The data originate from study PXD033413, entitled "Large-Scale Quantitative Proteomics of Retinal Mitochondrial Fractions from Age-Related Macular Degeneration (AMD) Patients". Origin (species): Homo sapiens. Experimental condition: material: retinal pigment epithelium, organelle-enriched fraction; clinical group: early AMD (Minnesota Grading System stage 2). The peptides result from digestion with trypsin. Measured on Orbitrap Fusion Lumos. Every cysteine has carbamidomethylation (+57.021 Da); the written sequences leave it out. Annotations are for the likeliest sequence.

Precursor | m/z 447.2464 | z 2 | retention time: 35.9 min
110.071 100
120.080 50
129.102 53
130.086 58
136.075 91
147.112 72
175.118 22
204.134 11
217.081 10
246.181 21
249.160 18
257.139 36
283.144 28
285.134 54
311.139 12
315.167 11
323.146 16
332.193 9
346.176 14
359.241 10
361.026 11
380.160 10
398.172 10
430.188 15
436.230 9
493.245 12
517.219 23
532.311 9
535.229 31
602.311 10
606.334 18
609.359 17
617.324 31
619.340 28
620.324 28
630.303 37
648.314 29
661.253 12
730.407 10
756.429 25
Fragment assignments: 110.071 [immonium H]; 120.080 [immonium F]; 129.102 [y1-H2O]; 130.086 [y1-NH3]; 136.075 [immonium Y]; 147.112 [y1]; 246.181 [y2]; 257.139 [a2]; 283.144 [internal-FY-CO]; 285.134 [b2]; 311.139 [internal-FY]; 380.160 [internal-FYS-H2O]; 398.172 [internal-FYS]; 430.188 [b3-H2O]; 517.219 [b4-H2O]; 535.229 [b4]; 609.359 [y5]; 630.303 [b5-H2O]; 648.314 [b5]; 756.429 [y6]
Candidate: HFYSLVK
Match confidence: 99%
Modifications: none
Elemental formula: C44H64N10O10
Mass error: -2.7 ppm
Share of listed intensity explained: 72%
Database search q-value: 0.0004
Taxon: Homo sapiens